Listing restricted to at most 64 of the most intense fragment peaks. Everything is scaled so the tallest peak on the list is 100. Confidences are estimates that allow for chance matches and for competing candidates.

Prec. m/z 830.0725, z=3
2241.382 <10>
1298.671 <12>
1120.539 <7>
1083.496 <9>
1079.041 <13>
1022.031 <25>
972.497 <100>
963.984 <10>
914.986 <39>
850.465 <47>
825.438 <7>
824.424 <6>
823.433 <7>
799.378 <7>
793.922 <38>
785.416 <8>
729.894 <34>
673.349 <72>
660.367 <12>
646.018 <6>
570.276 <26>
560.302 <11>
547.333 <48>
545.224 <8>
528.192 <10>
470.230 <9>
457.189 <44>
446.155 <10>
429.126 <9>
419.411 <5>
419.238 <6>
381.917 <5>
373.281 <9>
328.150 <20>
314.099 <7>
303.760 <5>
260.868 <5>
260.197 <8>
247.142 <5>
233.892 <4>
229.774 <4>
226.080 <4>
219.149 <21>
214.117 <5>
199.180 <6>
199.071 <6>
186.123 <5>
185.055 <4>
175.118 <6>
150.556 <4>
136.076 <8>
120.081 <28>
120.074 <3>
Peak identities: y4 = 547.333, y9++ = 560.302, y11++ +PE = 673.349, y12++ +L = 729.894, y13++ +Q = 793.922, y14++ +L = 850.465, y15++ +E = 914.986, y16++ +D = 972.497, y17++ +V = 1022.031, b4 = 446.155, b5 +V = 545.224, y13-NH3++ = 785.416, y16-NH3++ = 963.984, b2-H2O = 185.055, b3-H2O = 314.099, b4-NH3 = 429.126, b5-NH3 = 528.192, internal-NV-CO = 186.123, internal-NV = 214.117, imm. F = 120.081
Likeliest peptide: N[Deamidated]SENVDELQLPEGFRPDFRPK (0.99)
Share of listed intensity explained: 63%
Observed mass: 2487.196 Da
Stretches of unproven order: N1-N4, P11-E12, G13-D17, F18-K21

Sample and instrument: Taxon: Homo sapiens. Proteolysis was carried out with trypsin. MS2 fragmentation method: HCD.